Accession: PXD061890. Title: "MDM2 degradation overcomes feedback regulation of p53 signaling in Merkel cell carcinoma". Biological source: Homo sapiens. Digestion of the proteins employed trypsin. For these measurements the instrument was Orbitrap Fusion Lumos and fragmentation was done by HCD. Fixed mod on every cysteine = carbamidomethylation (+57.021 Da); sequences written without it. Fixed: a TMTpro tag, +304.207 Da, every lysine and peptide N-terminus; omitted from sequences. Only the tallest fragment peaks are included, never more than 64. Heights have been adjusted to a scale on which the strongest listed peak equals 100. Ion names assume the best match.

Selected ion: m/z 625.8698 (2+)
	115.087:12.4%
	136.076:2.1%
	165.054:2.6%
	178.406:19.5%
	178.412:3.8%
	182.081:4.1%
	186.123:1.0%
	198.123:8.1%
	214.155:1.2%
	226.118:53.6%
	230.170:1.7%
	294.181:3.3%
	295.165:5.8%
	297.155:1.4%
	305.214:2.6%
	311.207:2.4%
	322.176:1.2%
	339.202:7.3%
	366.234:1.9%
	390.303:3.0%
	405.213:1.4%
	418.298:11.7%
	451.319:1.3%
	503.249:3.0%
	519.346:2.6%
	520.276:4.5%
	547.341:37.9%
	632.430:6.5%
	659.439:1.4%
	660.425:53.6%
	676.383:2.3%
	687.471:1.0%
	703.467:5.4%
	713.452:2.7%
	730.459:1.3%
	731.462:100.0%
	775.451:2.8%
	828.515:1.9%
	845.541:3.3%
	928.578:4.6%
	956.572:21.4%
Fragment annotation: y1 +Y = 182.081, y2 +I = 295.165, y4 +PQ = 520.276, b1 +L = 418.298, b2 +E = 547.341, b3 +I = 660.425, b4 +A = 731.462, b5 +P = 828.515, b6 +Q = 956.572, y3-H2O = 405.213, y4-NH3 = 503.249, b4-H2O = 713.452, a1 = 390.303, a2 = 519.346, a3 = 632.430, a4 = 703.467, a6 = 928.578, int PQ-CO = 198.123, int PQ = 226.118, int APQ = 297.155, int PQI = 339.202, immonium Y = 136.076, intact tag = 305.214
Proposed sequence: LEIAPQIY (99%)
Mods: only the fixed ones; Molecular formula: C53[13C]7H96N10[15N]2O16; Monoisotopic mass: 1249.7243 Da; Intensity explained: 84%; Bond coverage: 7 of 7; Precursor neutral mass: 1249.725 Da; Termini: one end was not made by the enzyme